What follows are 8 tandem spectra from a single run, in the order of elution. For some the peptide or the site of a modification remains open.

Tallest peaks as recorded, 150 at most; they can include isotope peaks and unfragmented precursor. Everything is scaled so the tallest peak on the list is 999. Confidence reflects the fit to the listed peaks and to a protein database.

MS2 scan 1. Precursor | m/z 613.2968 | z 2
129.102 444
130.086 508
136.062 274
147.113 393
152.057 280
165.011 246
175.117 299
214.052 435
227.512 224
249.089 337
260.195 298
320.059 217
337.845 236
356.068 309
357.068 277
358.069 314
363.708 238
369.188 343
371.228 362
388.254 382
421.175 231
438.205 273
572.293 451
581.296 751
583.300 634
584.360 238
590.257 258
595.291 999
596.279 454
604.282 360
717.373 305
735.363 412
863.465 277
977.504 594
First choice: TM[Oxidation]NKEW[Dioxidation]QLK
Probability: 85%
Next best: none found
Modified residues: oxidation on M2 and dioxidation on W6
Molecular formula: C52H84N14O18S
Backbone bonds with an ion: 6 of 8
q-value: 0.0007
Order not shown by the fragments: T1-M2, E5-W6
Labelled peaks: 147.11 y1, 260.20 y2, 388.25 y3, 735.36 y5, 863.47 y6, 977.50 y7, 249.09 b2, 129.10 y1-H2O, 130.09 y1-NH3, 371.23 y3-NH3, 581.30 prec-CH4SO²⁺, 604.28 prec-H2O²⁺, 590.26 int(NKEW[Dioxidation])

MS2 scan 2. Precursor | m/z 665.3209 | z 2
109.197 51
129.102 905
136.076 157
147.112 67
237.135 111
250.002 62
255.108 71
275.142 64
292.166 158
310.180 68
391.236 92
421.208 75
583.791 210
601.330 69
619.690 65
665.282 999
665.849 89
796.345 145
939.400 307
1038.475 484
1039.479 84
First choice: YKVE[Methyl]NEDQYK
Probability: 80%
Next best: YKVENE[Methyl]DQYK 5%
Labelled peaks for the leading candidate: 147.11 y1, 310.18 y2, 796.35 y6, 939.40 y7, 1038.48 y8, 583.79 y9²⁺, 292.17 b2, 391.24 b3, 129.10 y1-H2O, 421.21 y3-NH3, 275.14 b2-NH3, 136.08 imm(Y), 1039.48 y8+i

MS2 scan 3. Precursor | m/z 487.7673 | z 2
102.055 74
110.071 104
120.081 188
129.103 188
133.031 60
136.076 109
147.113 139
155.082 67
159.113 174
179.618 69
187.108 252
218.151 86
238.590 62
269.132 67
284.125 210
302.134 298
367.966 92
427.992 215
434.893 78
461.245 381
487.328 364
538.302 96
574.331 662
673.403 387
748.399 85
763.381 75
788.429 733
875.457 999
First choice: VSDVLNASR[Methyl]
Probability: 85%
Next best: none found
Modified residues: methylation on R9
Molecular formula: C40H71N13O15
Backbone bonds with an ion: 5 of 8
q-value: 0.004
Order not shown by the fragments: N6-R9
Labelled peaks: 461.25 y4, 574.33 y5, 673.40 y6, 788.43 y7, 875.46 y8, 187.11 b2, 302.13 b3, 284.13 b3-H2O, 159.11 a2

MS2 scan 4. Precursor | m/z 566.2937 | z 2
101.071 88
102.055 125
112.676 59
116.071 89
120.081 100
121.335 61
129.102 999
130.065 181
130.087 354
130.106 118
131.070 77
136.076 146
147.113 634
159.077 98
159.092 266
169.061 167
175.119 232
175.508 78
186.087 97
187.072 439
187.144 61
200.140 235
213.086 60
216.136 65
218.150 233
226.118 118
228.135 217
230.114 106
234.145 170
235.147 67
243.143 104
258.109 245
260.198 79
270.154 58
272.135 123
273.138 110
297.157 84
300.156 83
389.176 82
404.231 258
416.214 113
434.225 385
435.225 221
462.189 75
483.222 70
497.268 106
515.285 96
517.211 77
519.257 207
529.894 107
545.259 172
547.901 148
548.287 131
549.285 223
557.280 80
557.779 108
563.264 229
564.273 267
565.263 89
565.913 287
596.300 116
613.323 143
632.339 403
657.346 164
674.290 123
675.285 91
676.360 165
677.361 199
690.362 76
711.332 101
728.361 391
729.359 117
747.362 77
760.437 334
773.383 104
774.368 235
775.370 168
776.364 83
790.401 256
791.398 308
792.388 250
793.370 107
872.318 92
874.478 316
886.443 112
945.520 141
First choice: [Formyl]-SAANKLDWAK
Probability: 85%
Next best: none found
Modified residues: formylation on the N-terminus
Molecular formula: C50H78N14O16
Backbone bonds with an ion: 8 of 9
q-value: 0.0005
Order not shown by the fragments: S1-A2
Labelled peaks: 147.11 y1, 218.15 y2, 404.23 y3, 519.26 y4, 632.34 y5, 760.44 y6, 874.48 y7, 945.52 y8, 187.07 b2, 258.11 b3, 728.36 b7, 129.10 y1-H2O, 130.09 y1-NH3, 200.14 y2-H2O, 169.06 b2-H2O, 483.22 b5-NH3, 596.30 b6-NH3, 711.33 b7-NH3, 159.08 a2, 230.11 a3, 557.78 prec-NH3²⁺, 159.09 imm(W), 130.11 y1-H2O+i, 729.36 b7+i

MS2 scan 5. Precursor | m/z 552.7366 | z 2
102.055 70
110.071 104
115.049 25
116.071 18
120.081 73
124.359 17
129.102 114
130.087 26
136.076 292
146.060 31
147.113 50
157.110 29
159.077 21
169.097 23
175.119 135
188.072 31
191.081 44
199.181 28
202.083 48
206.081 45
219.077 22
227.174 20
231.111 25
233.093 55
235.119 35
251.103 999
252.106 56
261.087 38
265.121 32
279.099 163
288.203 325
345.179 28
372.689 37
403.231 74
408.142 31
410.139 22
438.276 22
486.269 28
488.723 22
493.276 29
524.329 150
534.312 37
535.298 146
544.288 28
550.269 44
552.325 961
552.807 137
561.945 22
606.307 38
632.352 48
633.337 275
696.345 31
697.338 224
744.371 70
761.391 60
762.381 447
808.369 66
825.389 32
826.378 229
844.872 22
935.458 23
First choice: DYEFM[Oxidation]N[Deamidated]IR
Probability: 99%
Next best: none found
Modified residues: oxidation on M5 and deamidation on N6
Molecular formula: C48H69N11O17S
Backbone bonds with an ion: 6 of 7
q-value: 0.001
Order not shown by the fragments: D1-Y2
Labelled peaks: 175.12 y1, 288.20 y2, 403.23 y3, 550.27 y4, 697.34 y5, 826.38 y6, 279.10 b2, 408.14 b3, 157.11 y1-H2O, 486.27 y4-CH4SO, 633.34 y5-CH4SO, 762.38 y6-CH4SO, 808.37 y6-H2O, 261.09 b2-H2O, 251.10 a2, 410.14 int(FM[Oxidation]N[Deamidated]), 102.06 imm(E), 120.08 imm(F), 136.08 imm(Y), 252.11 a2+i

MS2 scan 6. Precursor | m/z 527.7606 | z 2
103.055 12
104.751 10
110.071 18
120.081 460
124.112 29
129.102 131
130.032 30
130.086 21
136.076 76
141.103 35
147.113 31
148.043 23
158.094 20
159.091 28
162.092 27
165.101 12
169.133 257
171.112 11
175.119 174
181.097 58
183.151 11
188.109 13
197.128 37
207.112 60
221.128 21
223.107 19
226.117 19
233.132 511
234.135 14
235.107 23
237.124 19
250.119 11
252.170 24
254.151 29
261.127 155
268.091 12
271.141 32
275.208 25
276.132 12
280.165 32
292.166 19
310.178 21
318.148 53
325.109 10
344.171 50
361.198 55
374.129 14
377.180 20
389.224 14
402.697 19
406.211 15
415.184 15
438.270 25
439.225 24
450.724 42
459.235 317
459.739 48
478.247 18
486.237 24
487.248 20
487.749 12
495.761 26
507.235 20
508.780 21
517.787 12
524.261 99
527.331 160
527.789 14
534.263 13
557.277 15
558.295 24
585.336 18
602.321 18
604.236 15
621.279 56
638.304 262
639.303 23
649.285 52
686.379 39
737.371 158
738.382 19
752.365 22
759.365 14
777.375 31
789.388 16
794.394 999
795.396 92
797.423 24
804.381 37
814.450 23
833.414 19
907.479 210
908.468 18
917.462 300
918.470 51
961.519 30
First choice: M[Oxidation]LRM[Carbamidomethyl]STSR
Probability: 30%
Next best: none found
Labelled peaks: 175.12 y1, 794.39 y6, 907.48 y7, 261.13 b2, 158.09 y1-NH3, 777.38 y6-NH3, 197.13 b2-CH4SO, 233.13 a2, 495.76 prec-CH4SO²⁺, 234.14 a2+i, 795.40 y6+i

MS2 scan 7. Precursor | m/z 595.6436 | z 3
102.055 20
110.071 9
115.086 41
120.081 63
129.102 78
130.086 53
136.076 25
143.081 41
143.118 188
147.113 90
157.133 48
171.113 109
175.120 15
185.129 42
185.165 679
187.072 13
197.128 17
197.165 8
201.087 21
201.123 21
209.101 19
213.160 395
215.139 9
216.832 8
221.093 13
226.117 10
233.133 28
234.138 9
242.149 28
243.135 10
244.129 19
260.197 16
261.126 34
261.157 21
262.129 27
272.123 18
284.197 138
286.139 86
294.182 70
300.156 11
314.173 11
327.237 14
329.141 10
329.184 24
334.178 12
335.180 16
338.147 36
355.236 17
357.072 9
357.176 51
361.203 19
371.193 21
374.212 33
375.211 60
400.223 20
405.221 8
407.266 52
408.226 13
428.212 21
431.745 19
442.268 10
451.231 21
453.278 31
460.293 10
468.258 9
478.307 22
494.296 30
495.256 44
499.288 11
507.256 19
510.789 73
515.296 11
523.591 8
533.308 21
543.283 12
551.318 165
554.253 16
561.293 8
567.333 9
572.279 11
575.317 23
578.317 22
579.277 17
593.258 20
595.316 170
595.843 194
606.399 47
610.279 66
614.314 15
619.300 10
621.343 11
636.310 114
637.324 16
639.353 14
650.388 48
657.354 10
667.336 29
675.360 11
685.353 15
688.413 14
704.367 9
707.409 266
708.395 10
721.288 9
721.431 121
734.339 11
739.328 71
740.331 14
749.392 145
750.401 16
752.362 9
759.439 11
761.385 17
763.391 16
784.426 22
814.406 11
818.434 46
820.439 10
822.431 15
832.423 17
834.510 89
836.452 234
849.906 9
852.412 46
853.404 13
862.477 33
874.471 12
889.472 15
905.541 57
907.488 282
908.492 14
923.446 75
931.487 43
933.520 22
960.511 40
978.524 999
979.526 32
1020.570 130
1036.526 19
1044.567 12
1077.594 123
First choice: AHEIQGIIALEN[Deamidated]SFNK
Probability: 99%
Next best: none found
Modified residues: deamidation on N12
Molecular formula: C79H125N21O26
Backbone bonds with an ion: 13 of 15
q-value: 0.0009
Order not shown by the fragments: A1-H2, Q5-G6
Labelled peaks: 147.11 y1, 261.16 y2, 408.23 y3, 495.26 y4, 610.28 y5, 739.33 y6, 852.41 y7, 923.45 y8, 1036.53 y9, 575.32 y10²⁺, 209.10 b2, 338.15 b3, 451.23 b4, 226.12 b4²⁺, 636.31 b6, 749.39 b7, 862.48 b8, 431.75 b8²⁺, 933.52 b9, 129.10 y1-H2O, 130.09 y1-NH3, 244.13 y2-NH3, 593.26 y5-NH3, 515.30 b10-NH3²⁺, 637.32 b12-NH3²⁺, 102.06 imm(E), 110.07 imm(H), 120.08 imm(F), 740.33 y6+i, 750.40 b7+i

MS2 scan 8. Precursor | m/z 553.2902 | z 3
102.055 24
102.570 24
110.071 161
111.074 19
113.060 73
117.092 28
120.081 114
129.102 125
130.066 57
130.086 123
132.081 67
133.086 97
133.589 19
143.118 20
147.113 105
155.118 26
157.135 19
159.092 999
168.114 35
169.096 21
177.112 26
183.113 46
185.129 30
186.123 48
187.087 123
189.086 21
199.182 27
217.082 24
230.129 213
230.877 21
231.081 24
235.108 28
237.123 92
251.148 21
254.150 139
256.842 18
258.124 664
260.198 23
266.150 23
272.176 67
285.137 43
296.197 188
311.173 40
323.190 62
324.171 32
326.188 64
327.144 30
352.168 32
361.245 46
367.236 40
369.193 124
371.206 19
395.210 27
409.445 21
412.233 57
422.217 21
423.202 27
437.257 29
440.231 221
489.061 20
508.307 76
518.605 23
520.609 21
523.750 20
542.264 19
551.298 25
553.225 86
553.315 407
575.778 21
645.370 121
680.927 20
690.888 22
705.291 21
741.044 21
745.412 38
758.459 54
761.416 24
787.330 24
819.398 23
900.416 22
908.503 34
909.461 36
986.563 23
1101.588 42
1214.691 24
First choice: NVT[Dehydrated]M[Oxidation]IDDLIHFTLK
Probability: 85%
Next best: none found
Modified residues: dehydration on T3 and oxidation on M4
Molecular formula: C75H120N18O22S
Backbone bonds with an ion: 10 of 13
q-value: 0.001
Order not shown by the fragments: N1-M4
Labelled peaks: 147.11 y1, 260.20 y2, 361.25 y3, 508.31 y4, 645.37 y5, 323.19 y5²⁺, 758.46 y6, 986.56 y8, 1101.59 y9, 551.30 y9²⁺, 1214.69 y10, 787.33 b7, 900.42 b8, 575.78 b10²⁺, 129.10 y1-H2O, 130.09 y1-NH3, 186.12 a2, 110.07 imm(H), 120.08 imm(F), 111.07 imm(H)+i

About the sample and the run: Sample source (organism): Saccharomyces cerevisiae. Sample conditions: material: mitochondria. Protease used: trypsin. Spectrometer: Orbitrap Exploris 480.